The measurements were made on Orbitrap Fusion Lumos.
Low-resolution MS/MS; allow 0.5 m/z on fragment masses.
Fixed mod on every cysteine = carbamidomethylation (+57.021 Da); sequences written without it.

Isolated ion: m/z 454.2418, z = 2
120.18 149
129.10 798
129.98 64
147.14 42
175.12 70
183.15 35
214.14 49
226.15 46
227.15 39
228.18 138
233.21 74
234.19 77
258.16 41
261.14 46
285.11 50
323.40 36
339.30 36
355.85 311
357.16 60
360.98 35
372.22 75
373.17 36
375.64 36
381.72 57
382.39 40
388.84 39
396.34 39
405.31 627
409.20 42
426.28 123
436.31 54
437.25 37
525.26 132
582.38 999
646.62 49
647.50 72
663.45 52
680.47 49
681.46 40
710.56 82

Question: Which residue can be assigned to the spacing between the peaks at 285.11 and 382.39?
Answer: With a residue mass of 97.05, proline (P) matches the gap of 97.28.

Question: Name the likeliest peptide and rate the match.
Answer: VKGPALS(ph)R (99%)

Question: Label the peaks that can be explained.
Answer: 175.12 is y1, 228.18 is b2, 285.11 is b3, 355.85 is y7-H3PO4^2, 357.16 is y3-H3PO4, 382.39 is b4, 405.31 is prec-H3PO4^2, 436.31 is b5-NH3, 525.26 is y5-H3PO4, 582.38 is y6-H3PO4, 710.56 is y7-H3PO4

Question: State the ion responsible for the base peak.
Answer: mz=582.38; ion=y6-H3PO4; description=the last 6 residues (GPALSR), charge 1+ after loss of phosphoric acid